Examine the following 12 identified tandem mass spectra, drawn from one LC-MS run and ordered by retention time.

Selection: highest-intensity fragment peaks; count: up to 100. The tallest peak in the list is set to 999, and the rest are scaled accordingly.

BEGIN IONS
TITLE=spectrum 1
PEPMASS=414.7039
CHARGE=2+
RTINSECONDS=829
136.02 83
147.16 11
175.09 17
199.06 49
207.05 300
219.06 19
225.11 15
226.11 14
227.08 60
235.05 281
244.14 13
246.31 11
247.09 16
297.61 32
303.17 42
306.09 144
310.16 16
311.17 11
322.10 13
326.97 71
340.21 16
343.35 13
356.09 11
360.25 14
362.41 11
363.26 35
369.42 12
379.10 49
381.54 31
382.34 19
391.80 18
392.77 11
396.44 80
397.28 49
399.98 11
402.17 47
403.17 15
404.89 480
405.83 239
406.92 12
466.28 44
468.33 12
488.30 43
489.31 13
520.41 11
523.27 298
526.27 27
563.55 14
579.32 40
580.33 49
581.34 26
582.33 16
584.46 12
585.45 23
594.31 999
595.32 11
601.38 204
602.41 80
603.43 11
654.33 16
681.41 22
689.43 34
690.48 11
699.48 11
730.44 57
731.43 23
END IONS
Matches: {"AYAGYQR": 0.99}
Elemental formula: C37H53N11O11
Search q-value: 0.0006
Stretches of unproven order: A1-Y2, Q6-R7
Explained peaks: imm(Y) = 136.02 | a(2) = 207.05 | b(2) = 235.05 | y(5)++ = 297.61 | y(2) = 303.17 | b(3) = 306.09 | b(4) = 363.26 | y(3) = 466.28 | y(4) = 523.27 | b(5) = 526.27 | y(5) = 594.31 | y(5) 13C = 595.32

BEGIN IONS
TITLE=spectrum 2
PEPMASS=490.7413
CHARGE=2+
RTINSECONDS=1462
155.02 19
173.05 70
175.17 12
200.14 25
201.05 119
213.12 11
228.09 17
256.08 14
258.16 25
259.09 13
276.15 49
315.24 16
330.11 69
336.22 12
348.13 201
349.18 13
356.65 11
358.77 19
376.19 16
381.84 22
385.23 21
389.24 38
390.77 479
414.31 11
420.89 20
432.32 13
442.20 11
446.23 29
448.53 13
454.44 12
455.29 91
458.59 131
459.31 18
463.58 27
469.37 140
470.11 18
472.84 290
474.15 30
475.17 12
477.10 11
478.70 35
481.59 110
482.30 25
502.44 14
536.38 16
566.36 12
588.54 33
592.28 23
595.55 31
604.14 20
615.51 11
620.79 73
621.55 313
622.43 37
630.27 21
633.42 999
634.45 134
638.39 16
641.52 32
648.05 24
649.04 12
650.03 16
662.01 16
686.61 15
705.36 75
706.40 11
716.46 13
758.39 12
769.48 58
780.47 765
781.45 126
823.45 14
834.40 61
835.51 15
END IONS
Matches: {"AEM(+15.99)PFIEK": 0.99}
Elemental formula: C44H69N9O14S
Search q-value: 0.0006
Stretches of unproven order: P4-F5
Explained peaks: a(2) = 173.05 | b(2) = 201.05 | y(2)-H2O = 258.16 | y(2) = 276.15 | b(3)-H2O = 330.11 | b(3) = 348.13 | y(3) = 389.24 | y(6)++ = 390.77 | y(7)++ = 455.29 | parent-H2O++ = 481.59 | b(5) = 592.28 | y(5) = 633.42 | y(5) 13C = 634.45 | b(6) = 705.36 | b(6) 13C = 706.40 | y(6) = 780.47 | y(6) 13C = 781.45 | b(7) = 834.40 | b(7) 13C = 835.51

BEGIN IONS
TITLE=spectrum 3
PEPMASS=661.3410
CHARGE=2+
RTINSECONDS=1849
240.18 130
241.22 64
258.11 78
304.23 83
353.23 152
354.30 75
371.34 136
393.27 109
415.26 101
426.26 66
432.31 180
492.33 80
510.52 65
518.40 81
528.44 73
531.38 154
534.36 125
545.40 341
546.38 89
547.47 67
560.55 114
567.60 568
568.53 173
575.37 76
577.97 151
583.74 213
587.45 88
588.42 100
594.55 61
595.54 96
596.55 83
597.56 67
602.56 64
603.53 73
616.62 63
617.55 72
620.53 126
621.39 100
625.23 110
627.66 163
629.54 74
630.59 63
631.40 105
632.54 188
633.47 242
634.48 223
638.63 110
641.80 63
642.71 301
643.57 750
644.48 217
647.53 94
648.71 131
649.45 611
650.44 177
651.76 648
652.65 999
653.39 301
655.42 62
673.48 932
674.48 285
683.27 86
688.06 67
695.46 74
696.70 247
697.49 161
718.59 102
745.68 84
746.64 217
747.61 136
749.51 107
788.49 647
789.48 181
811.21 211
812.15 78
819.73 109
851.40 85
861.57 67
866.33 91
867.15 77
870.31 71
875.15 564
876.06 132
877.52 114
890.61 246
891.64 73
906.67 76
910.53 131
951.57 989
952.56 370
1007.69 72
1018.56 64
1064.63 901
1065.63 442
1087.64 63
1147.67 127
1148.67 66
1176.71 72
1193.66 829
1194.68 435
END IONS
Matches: {"KEIYDQLQER": 0.99}
Elemental formula: C57H92N16O20
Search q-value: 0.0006
Stretches of unproven order: none
Explained peaks: b(2)-H2O = 240.18 | b(2) = 258.11 | y(2) = 304.23 | b(3)-H2O = 353.23 | b(3) = 371.34 | y(3)-NH3 = 415.26 | y(3) = 432.31 | y(4)-NH3 = 528.44 | b(4) = 534.36 | y(4) = 545.40 | y(4) 13C = 546.38 | b(5)-H2O = 631.40 | b(5) = 649.45 | b(5) 13C = 650.44 | parent-H2O++ = 652.65 | y(5)-H2O = 655.42 | y(5) = 673.48 | y(5) 13C = 674.48 | a(6) = 749.51 | y(6) = 788.49 | y(6) 13C = 789.48 | b(7) = 890.61 | b(7) 13C = 891.64 | y(7) = 951.57 | y(7) 13C = 952.56 | b(8) = 1018.56 | y(8) = 1064.63 | y(8) 13C = 1065.63 | b(9) = 1147.67 | b(9) 13C = 1148.67 | y(9)-NH3 = 1176.71 | y(9) = 1193.66 | y(9) 13C = 1194.68

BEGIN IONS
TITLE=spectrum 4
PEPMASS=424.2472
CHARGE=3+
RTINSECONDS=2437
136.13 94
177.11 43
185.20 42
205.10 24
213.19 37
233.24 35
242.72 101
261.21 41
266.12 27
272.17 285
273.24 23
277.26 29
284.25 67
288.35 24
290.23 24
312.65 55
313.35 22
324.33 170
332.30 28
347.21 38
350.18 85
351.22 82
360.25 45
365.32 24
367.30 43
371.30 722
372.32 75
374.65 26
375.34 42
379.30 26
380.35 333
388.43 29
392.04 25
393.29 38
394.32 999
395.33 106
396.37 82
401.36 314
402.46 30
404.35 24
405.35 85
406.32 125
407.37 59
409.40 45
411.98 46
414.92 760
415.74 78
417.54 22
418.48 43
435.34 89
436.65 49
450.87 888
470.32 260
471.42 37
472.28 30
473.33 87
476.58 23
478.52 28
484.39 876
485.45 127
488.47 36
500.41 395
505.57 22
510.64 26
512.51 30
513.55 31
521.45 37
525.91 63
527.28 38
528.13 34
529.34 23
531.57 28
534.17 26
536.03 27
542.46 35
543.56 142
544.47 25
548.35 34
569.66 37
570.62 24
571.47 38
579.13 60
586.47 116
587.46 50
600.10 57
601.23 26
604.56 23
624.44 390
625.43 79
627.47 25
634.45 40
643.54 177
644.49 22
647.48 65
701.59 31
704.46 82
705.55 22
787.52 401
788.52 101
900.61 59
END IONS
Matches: {"RVDVPGYLVPR": 0.99}
Elemental formula: C58H95N17O15
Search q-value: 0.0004
Stretches of unproven order: R1-V4, L8-V9, P10-R11
Explained peaks: imm(Y) = 136.13 | y(4)++ = 242.72 | y(2) = 272.17 | y(5)++ = 324.33 | y(3) or b(3) = 371.30 | b(7)++ = 394.32 | y(7)++ = 401.36 | y(8)++ or b(8)++ = 450.87 | b(4) = 470.32 | b(4) 13C = 471.42 | y(4) = 484.39 | y(4) 13C = 485.45 | b(9)++ = 500.41 | b(6) = 624.44 | b(6) 13C = 625.43 | y(5) = 647.48 | y(6) = 704.46 | y(6) 13C = 705.55 | b(7) = 787.52 | b(7) 13C = 788.52

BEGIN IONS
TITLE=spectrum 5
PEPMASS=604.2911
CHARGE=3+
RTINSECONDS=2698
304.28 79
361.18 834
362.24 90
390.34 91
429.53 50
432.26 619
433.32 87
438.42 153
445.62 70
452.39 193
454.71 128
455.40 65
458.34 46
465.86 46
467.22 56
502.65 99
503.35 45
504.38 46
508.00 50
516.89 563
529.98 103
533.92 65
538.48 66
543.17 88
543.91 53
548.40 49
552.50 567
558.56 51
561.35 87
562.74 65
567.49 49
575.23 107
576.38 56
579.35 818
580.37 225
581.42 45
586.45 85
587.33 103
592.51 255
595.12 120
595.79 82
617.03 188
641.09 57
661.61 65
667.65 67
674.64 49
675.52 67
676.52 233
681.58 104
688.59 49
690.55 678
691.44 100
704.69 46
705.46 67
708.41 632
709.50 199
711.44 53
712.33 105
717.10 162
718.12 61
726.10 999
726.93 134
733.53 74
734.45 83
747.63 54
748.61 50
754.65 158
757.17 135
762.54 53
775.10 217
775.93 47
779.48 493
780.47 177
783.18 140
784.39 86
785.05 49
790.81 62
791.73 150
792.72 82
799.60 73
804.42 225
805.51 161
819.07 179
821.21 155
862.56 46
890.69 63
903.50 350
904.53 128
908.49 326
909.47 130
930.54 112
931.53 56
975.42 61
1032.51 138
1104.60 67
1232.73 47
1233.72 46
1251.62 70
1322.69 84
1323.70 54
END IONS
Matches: {"AVKFEDGGVEAEFAGER": 0.99}
Elemental formula: C79H119N21O28
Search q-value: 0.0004
Stretches of unproven order: A1-V2, F4-G8
Explained peaks: y(2) = 304.28 | y(3) = 361.18 | y(3) 13C = 362.24 | y(7)++ = 390.34 | y(4) = 432.26 | y(4) 13C = 433.32 | b(9)++ = 452.39 | y(8)++ = 454.71 | y(9)++ = 504.38 | b(10)++ = 516.89 | b(11)++ = 552.50 | y(11)++ or y(5)-H2O = 561.35 | y(5) = 579.35 | y(5) 13C = 580.37 | b(12)++ = 617.03 | b(13)-H2O++ = 681.58 | b(13)++ = 690.55 | y(6) = 708.41 | y(6) 13C = 709.50 | b(14)-H2O++ = 717.10 | b(14)++ = 726.10 | b(15)++ = 754.65 | y(14)++ = 757.17 | y(7) = 779.48 | y(7) 13C = 780.47 | b(8) = 804.42 | b(16)++ = 819.07 | y(15)++ = 821.21 | b(9) = 903.50 | b(9) 13C = 904.53 | y(8) = 908.49 | y(8) 13C = 909.47 | b(10) = 1032.51 | b(12) = 1232.73 | b(12) 13C = 1233.72

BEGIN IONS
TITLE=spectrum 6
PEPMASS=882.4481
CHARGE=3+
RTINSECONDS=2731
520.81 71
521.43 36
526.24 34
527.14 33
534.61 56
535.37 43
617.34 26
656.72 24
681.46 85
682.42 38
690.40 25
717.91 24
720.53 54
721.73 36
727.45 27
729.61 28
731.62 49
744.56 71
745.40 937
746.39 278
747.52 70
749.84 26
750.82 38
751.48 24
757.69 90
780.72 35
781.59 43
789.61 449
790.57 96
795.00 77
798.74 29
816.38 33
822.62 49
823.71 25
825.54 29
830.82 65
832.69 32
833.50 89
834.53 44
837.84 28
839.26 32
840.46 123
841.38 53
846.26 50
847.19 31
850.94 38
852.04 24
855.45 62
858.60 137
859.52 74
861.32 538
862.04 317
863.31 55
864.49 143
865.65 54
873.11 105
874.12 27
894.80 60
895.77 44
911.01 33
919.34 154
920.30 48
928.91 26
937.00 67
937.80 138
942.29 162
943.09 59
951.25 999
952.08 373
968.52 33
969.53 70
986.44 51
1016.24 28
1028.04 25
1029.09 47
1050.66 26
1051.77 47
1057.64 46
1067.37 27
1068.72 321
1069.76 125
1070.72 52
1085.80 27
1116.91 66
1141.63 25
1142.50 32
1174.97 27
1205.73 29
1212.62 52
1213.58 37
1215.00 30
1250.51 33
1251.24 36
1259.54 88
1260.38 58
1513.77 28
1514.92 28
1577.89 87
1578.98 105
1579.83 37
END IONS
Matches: {"KGIDTTKNPIPFEM(+15.99)AQIPGPEM(+15.99)AK": 0.99}
Elemental formula: C116H189N29O37S2
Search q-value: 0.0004
Stretches of unproven order: G2-K7, N8-I10, P11-M14, A15-I17, P18-K24
Explained peaks: b(7) = 744.56 | y(7) = 745.40 | y(7) 13C = 746.39 | y(14)++ = 789.61 | b(14)++ = 795.00 | b(8) or y(8) = 858.60 | b(17)-H2O++ = 942.29 | b(17)++ = 951.25 | b(10)-H2O = 1050.66 | y(10) = 1057.64 | b(10) = 1068.72 | b(10) 13C = 1069.76 | y(23)++ = 1259.54 | y(14) = 1577.89 | y(14) 13C = 1578.98

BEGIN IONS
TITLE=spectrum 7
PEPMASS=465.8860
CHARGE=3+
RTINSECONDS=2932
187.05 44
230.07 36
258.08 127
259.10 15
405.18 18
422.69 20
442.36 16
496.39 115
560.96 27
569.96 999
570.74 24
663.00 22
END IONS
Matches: {"AWFFADTSGTHR": 0.90}
Elemental formula: C64H86N18O18
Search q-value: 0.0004
Stretches of unproven order: F4-R12
Explained peaks: a(2) = 230.07 | b(2) = 258.08 | b(3) = 405.18 | y(9)++ = 496.39 | y(10)-H2O++ = 560.96 | y(10)++ = 569.96 | y(11)++ = 663.00

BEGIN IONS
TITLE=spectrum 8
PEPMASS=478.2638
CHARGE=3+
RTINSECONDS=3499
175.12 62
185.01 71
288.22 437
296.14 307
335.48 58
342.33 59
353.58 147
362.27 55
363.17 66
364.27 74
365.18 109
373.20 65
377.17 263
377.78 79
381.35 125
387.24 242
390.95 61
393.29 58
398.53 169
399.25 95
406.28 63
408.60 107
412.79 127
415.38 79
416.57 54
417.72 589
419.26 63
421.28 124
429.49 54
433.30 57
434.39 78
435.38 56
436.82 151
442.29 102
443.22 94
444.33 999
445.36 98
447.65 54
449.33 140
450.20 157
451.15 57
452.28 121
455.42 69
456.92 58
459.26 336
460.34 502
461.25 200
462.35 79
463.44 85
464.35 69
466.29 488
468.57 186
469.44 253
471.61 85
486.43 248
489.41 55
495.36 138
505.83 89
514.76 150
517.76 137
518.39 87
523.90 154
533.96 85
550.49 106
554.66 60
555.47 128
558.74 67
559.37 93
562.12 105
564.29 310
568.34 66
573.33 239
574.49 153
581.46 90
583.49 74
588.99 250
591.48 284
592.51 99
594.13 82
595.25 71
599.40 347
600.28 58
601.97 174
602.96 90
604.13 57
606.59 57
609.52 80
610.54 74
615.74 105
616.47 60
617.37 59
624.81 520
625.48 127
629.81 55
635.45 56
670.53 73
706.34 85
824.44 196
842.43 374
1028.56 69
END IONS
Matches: {"ALTIAEAGDFGVIR": 0.99}
Elemental formula: C64H105N17O20
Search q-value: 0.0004
Stretches of unproven order: A1-L2, T3-I4, A5-E6
Explained peaks: y(1) = 175.12 | y(2) = 288.22 | y(5)++ = 296.14 | b(8)++ = 364.27 | y(3) = 387.24 | b(4) = 399.25 | b(9)-H2O++ = 412.79 | y(8)++ = 417.72 | a(5) = 442.29 | y(4) = 444.33 | y(4) 13C = 445.36 | b(5)-H2O = 452.28 | b(10)-H2O++ = 486.43 | b(10)++ = 495.36 | b(11)-H2O++ = 514.76 | y(10)++ = 517.76 | b(11)++ = 523.90 | b(12)-H2O++ = 564.29 | b(12)++ or y(5)-H2O = 573.33 | y(5) = 591.48 | y(5) 13C = 592.51 | b(6) = 599.40 | b(6) 13C = 600.28 | y(12)++ = 624.81 | b(7) = 670.53 | y(6) = 706.34 | b(9)-H2O = 824.44 | b(9) = 842.43 | b(11)-H2O = 1028.56

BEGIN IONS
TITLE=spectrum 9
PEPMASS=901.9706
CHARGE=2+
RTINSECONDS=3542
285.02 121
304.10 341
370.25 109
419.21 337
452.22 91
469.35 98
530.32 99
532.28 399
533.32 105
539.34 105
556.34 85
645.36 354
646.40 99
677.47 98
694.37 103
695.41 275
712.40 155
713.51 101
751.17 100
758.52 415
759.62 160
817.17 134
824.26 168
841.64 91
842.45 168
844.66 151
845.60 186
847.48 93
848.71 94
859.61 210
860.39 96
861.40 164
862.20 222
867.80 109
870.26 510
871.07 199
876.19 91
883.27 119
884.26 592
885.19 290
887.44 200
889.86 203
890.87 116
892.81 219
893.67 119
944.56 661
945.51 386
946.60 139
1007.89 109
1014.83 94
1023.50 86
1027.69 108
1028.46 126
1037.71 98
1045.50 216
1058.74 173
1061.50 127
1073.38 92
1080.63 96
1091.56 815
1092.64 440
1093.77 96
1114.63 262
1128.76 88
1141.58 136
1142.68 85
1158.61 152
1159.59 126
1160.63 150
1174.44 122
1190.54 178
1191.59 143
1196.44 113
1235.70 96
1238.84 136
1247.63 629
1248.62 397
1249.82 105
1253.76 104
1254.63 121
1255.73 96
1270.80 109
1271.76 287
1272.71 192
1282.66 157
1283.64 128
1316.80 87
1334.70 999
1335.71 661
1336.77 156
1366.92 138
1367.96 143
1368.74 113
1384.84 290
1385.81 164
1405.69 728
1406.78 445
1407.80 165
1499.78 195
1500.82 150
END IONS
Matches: {"LGNIASGVM(+15.99)GELLLDER": 0.99}
Elemental formula: C76H131N21O27S
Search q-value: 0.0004
Stretches of unproven order: N3-I4, E16-R17
Explained peaks: y(2) = 304.10 | a(4) = 370.25 | y(3) = 419.21 | b(5)-NH3 = 452.22 | b(5) = 469.35 | y(4) = 532.28 | y(4) 13C = 533.32 | b(6)-NH3 = 539.34 | b(6) = 556.34 | y(5) = 645.36 | y(5) 13C = 646.40 | b(8)-H2O = 694.37 | b(8)-NH3 = 695.41 | b(8) = 712.40 | y(6) = 758.52 | y(6) 13C = 759.62 | y(15)++ = 817.17 | b(9)-NH3 = 842.45 | y(16)++ = 845.60 | y(7) = 887.44 | y(8) = 944.56 | y(8) 13C = 945.51 | b(11)-NH3 = 1028.46 | b(11) = 1045.50 | y(9) = 1091.56 | y(9) 13C = 1092.64 | b(12)-NH3 = 1141.58 | b(12)-NH3 13C = 1142.68 | b(12) = 1158.61 | b(12) 13C = 1159.59 | y(10) = 1190.54 | y(10) 13C = 1191.59 | y(11) = 1247.63 | y(11) 13C = 1248.62 | b(13)-H2O = 1253.76 | b(13)-NH3 = 1254.63 | b(13)-NH3 13C = 1255.73 | b(13) = 1271.76 | b(13) 13C = 1272.71 | y(12) = 1334.70 | y(12) 13C = 1335.71 | b(14) = 1384.84 | b(14) 13C = 1385.81 | y(13) = 1405.69 | y(13) 13C = 1406.78 | b(15) = 1499.78

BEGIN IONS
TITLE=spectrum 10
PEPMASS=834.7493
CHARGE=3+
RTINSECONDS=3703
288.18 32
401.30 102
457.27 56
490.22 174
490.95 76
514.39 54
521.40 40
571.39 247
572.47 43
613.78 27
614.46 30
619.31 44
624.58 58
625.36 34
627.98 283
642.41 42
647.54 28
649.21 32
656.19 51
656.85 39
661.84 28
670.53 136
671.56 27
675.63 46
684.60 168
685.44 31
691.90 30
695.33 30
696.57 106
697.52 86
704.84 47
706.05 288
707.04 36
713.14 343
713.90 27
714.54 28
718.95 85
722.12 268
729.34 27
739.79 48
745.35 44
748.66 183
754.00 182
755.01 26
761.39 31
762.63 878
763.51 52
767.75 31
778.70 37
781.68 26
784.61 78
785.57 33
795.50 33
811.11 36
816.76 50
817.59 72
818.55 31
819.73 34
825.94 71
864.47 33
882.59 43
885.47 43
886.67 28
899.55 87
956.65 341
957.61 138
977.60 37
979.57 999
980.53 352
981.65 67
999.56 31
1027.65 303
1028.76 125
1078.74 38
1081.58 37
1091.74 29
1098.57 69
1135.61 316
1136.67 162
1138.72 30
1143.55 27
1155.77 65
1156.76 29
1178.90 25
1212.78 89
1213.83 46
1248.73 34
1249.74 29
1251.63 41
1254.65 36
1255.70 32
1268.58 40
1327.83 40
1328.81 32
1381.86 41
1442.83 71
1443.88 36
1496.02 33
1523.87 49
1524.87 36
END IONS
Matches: {"MHPEQQIINYIGVPSVDEYAAK": 0.99}
Elemental formula: C112H172N28O35S
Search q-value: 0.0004
Stretches of unproven order: M1-I8, D17-K22
Explained peaks: y(9)++ = 490.22 | b(10)++ = 627.98 | b(11)++ = 684.60 | y(6) = 696.57 | b(12)++ = 713.14 | b(13)++ = 762.63 | y(7) = 795.50 | y(8) = 882.59 | b(8) = 977.60 | y(9) = 979.57 | y(9) 13C = 980.53 | y(10) = 1078.74 | b(9) = 1091.74 | y(11) = 1135.61 | y(11) 13C = 1136.67 | y(12) = 1248.73 | y(12) 13C = 1249.74 | b(10) = 1254.65 | b(10) 13C = 1255.70 | b(13) = 1523.87 | b(13) 13C = 1524.87

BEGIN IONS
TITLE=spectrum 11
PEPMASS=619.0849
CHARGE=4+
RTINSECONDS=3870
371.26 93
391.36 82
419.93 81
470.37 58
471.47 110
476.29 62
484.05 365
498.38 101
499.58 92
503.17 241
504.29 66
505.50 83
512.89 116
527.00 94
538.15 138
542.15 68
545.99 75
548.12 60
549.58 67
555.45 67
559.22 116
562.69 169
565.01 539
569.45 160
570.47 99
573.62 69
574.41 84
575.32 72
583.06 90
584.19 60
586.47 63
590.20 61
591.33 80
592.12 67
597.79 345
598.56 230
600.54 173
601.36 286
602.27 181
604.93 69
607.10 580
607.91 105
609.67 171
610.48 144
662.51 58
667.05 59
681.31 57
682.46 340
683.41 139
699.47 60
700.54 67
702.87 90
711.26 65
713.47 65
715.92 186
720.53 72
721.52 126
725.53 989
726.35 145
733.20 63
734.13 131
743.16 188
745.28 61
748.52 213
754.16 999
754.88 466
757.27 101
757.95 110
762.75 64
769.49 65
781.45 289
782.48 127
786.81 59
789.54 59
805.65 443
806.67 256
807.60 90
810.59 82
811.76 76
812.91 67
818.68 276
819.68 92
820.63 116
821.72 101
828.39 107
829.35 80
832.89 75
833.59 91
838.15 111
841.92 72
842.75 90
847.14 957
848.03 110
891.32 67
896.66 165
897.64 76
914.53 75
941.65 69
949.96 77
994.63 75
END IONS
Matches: {"VLVGEALVGEGPEVAHIDLVM(+15.99)GPR": 0.99}
Elemental formula: C109H181N29O34S
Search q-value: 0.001
Stretches of unproven order: V1-L2, V3-E5, P12-V20, M21-R24
Explained peaks: y(4) = 476.29 | y(13)+++ = 484.05 | b(5) = 498.38 | y(16)+++ = 565.01 | b(6) = 569.45 | b(7) = 682.46 | b(7) 13C = 683.41 | y(13)++ = 725.53 | y(14)++ = 754.16 | y(22)+++ = 754.88 | b(8) = 781.45 | b(8) 13C = 782.48 | y(15)++ = 818.68 | y(16)++ = 847.14 | y(17)++ = 896.66

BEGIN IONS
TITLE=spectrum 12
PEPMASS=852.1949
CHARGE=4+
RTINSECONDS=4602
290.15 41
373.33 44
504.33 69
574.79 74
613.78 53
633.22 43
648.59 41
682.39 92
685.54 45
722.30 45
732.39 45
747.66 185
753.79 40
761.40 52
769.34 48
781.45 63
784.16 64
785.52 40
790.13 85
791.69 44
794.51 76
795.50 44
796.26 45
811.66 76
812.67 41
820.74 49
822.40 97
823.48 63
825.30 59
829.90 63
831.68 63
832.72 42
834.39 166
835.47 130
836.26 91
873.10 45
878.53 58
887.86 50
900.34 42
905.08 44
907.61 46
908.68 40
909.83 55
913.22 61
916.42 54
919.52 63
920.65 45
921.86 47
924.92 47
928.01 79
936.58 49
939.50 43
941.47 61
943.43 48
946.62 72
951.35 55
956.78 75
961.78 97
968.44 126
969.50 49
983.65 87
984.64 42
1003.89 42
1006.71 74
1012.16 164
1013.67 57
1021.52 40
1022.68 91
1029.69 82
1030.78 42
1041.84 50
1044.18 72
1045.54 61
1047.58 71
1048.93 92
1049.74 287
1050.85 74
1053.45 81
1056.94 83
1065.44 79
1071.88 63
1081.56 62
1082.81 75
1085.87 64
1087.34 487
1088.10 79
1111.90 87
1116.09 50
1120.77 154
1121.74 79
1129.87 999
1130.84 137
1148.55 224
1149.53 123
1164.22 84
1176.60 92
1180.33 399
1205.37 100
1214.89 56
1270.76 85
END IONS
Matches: {"VLLMDAFGSITPVENATIEEVNTLSQEMILK": 0.90}
Elemental formula: C150H249N35O50S2
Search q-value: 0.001
Stretches of unproven order: V1-I10, P12-V21, N22-S25, I29-K31
Explained peaks: y(3) = 373.33 | y(4) = 504.33 | y(5) = 633.22 | y(6) = 761.40 | y(18)-H2O++ = 1022.68 | b(10) = 1047.58 | b(20)-H2O++ = 1056.94 | y(20)++ = 1129.87 | b(11) = 1148.55 | b(11) 13C = 1149.53 | y(10) = 1176.60 | y(21)++ = 1180.33 | b(24)-H2O++ = 1270.76

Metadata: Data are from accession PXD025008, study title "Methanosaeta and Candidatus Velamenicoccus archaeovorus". Conditions of this sample: run type: fraction series; organism: Methanosaeta and Candidatus Velamenicoccus archaeovorus (enrichment culture); material: cells; medium: methanogenic medium with limonene as carbon source; fraction: gel slice 10. Peptides were generated by digestion with trypsin. Note that the data were acquired on LTQ Orbitrap Velos with CID fragmentation. MS2 resolution: low (0.5 m/z tolerance).